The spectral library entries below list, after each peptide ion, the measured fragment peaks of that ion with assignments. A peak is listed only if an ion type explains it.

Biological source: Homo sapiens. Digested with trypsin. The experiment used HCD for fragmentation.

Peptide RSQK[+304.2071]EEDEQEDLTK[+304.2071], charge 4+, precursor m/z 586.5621
216.098 29 int(SQ)
227.066 9 int(ED-H2O)
245.076 14 int(ED)
276.687 9 y2^2
305.213 14 whole tag
402.754 17 b4^2
451.319 95 y1
467.275 24 b5^2
519.288 5 y6^2
531.796 25 b6^2
534.356 5 y2-H2O
552.367 100 y2
562.351 6 int(K[+304.2071]E)
589.309 60 b7^2
653.830 38 b8^2
665.450 13 y3
717.859 41 b9^2
762.465 5 y4-H2O
780.476 9 y4
782.380 13 b10^2
831.384 12 b11-NH3^2
839.894 94 b11^2
896.439 6 b12^2
Confidence: 99%

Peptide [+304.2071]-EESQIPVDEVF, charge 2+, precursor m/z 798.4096
120.081 7 immonium F
166.086 4 y1
169.133 27 int(PV-CO)
197.128 15 int(PV)
199.071 2 int(ES-H2O)
211.144 2 int(IP)
215.102 3 int(VD)
216.097 2 int(SQ)
217.081 4 int(ES)
245.076 15 int(DE)
265.154 4 y2
305.214 4 whole tag
312.155 46 int(PVD)
344.145 9 int(VDE)
434.256 12 b1
441.197 38 int(PVDE)
535.302 2 a2
540.265 8 int(PVDEV)
563.298 16 b2
622.335 3 a3
632.319 6 b3-H2O
650.330 18 b3
705.346 4 y6
750.393 19 a4
760.378 12 b4-H2O
778.388 100 b4
863.477 15 a5
873.464 3 b5-H2O
874.443 2 b5-NH3
891.472 85 b5
1087.591 5 b7
1202.620 3 b8
1331.661 3 b9
Confidence: 99%

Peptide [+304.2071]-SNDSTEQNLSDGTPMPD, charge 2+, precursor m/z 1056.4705
213.087 49 y2-H2O
305.214 47 whole tag
392.246 24 b1
506.288 24 b2
621.315 100 b3
708.346 51 b4
781.398 21 a5
791.384 21 b5-H2O
809.398 55 b5
910.443 20 a6
938.437 92 b6
1066.495 65 b7
1180.537 69 b8
1293.625 22 b9
1635.743 46 b13-H2O
Confidence: 99%

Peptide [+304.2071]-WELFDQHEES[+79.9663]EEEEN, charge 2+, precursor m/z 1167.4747
120.081 28 immonium F
159.092 9 immonium W
241.081 17 int(EE-H2O)
244.093 11 y2-H2O
249.098 17 int(HE-H2O)
259.092 15 int(EE)
267.108 15 int(HE)
305.214 25 whole tag
463.298 15 a1
491.293 32 b1
620.335 59 b2
630.820 22 b7^2
695.341 48 b8^2
705.426 8 a3
733.419 52 b3
759.862 39 b9^2
794.372 30 b10-H3PO4^2
858.894 29 b11-H3PO4^2
880.487 28 b4
923.414 32 b12-H3PO4^2
972.402 11 b12^2
987.936 32 b13-H3PO4^2
995.513 100 b5
1036.923 10 b13^2
1052.457 39 b14-H3PO4^2
1095.576 8 a6
1113.396 17 y9-H3PO4
1118.482 73 precursor-H3PO4^2
1123.572 74 b6
1232.636 9 a7
1260.629 21 b7
1389.674 18 b8
Confidence: 99%